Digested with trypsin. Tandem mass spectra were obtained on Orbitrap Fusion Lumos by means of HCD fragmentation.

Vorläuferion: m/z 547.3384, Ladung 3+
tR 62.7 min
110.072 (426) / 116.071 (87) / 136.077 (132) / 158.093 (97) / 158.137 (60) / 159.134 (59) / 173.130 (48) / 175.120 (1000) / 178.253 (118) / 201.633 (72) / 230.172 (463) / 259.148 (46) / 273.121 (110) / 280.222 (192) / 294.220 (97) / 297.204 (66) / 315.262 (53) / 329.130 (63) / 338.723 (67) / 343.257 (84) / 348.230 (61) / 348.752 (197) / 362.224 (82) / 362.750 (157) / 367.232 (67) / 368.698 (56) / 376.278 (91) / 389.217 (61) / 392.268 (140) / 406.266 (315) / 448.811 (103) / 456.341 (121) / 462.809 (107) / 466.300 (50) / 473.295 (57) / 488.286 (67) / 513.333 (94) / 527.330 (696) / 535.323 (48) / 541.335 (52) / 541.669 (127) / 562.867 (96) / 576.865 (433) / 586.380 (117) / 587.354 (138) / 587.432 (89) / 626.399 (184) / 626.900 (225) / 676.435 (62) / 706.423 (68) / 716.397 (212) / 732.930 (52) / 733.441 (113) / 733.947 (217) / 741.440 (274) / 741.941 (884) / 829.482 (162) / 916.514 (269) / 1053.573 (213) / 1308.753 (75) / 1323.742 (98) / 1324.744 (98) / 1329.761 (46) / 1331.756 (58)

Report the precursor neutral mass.
That works out to 1638.993 Da: (m/z − 1.00728) × 3.

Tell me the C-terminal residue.
Arginine, symbol R.

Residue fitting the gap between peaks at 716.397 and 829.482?
Spacing 113.085 -> leucine or isoleucine (L/I), residue mass 113.084.

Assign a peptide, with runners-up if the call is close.
1) [TMT6plex]-K[TMT6plex]HSIEVVVDR: confident, 99%

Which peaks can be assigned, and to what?
110.072	immonium H
158.093	y1-NH3
175.120	y1
230.172	intact tag
273.121	y2-NH3
294.220	b1++
362.750	b2++
389.217	y3
406.266	b3++
462.809	b4++
488.286	y4
527.330	b5++
541.335	p-H2O+++
576.865	b6++
587.354	y5
587.432	b1
626.399	b7++
626.900	b7++ 13C
716.397	y6
733.441	b9++
829.482	y7
916.514	y8
1053.573	y9

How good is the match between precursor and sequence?
+6.8 ppm, based on a calculated m/z of 547.3347.

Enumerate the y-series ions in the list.
y1, y3, y4, y5, y6, y7, y8 and y9.

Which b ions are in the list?
b1, b2, b3, b4, b5, b6, b7 and b9.